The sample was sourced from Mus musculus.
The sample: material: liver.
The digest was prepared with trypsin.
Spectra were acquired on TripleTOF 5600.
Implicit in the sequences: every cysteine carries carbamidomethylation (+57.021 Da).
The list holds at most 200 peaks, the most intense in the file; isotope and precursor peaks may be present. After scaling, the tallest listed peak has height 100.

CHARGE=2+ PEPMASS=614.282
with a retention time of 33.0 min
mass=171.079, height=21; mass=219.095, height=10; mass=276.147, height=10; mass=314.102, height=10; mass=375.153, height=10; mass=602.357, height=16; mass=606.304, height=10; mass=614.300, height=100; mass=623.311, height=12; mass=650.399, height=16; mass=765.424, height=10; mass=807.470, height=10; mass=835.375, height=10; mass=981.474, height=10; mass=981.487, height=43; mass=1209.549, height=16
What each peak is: 650.399: y5, 765.424: y6, 981.487: y8
Possible identities:
1) DMTDDVFKEK (prob. 90%)
PTMs: none; Formula: C52H82N12O20S; Bond coverage: 3 of 9; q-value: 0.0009